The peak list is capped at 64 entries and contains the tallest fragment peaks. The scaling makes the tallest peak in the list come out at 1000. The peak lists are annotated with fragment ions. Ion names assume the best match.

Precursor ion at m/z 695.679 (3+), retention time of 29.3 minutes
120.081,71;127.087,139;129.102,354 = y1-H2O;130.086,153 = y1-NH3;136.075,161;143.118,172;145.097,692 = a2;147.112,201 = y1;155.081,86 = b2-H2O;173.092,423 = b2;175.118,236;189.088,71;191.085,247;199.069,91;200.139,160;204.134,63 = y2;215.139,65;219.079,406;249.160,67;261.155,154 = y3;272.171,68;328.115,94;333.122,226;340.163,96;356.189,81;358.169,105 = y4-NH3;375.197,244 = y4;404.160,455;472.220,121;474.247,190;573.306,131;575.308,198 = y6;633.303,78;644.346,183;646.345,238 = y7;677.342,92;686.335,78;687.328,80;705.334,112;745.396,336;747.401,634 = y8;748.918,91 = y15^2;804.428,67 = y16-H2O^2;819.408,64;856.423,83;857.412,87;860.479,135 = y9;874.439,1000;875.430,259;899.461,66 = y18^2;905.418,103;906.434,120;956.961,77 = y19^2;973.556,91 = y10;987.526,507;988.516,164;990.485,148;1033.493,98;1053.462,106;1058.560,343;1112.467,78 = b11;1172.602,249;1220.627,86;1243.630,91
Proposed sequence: TADGDEGGKH[Oxidation]QLITATVNGGK
Assignment confidence: 0.65
Next best: none found
Measured neutral mass: 2084.015 Da

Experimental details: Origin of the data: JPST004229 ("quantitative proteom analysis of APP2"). The sample comes from Arabidopsis thaliana. The proteins were cleaved with trypsin. Tandem mass spectra were obtained on Orbitrap Exploris 480 by means of HCD fragmentation.